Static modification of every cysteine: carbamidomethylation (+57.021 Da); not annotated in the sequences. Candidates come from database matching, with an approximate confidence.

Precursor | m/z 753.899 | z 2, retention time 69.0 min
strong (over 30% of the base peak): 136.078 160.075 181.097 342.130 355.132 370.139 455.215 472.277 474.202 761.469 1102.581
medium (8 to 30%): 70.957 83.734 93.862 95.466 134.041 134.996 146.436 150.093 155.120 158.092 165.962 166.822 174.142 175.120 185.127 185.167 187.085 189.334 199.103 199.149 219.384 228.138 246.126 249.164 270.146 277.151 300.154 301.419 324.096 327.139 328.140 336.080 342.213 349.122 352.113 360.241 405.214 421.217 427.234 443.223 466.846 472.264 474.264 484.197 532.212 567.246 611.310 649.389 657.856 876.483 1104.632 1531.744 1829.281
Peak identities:
175.120,y(1) +R
761.469,y(7)
876.483,y(8) +D
1102.581,y(10) +PE
277.151,b(2) +YL
405.214,b(3) +Q
158.092,y(1)-NH3
342.213,y(3)-NH3
249.164,a(2)
300.154,int(DLA)
342.130,int(PED)
455.215,int(PEDL)
136.078,imm Y
Call: YLQPEDLAAFAIR, probability 0.90
Formula: C70H107N17O20 | Share of listed intensity explained: 33% | Source protein: RNA cytidine acetyltransferase (CHLRE_03g192850v5, A0A2K3DYI2) | Position in protein: 997-1009 | Species: Chlamydomonas reinhardtii | Observed mass: 1505.783 Da

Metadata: In terms of species, the sample is from Chlamydomonas reinhardtii. Nuclei isolated and nuclear proteins extracted (CelLytic PN kit); DTT reduction, iodoacetamide alkylation, trypsin digestion, C18 STAGE-tip desalting; nanoLC (Acquity, BEH130 C18, 85 min gradient) with CaptiveSpray on a Q-TOF maXis 3G, LC-MS/MS. Sample details: strain: CC-503 cw92 mt+; material: cells; extract: nuclear proteins; medium: TAP medium; time: 24 h. The protease used was trypsin. The instrument in this experiment was maXis.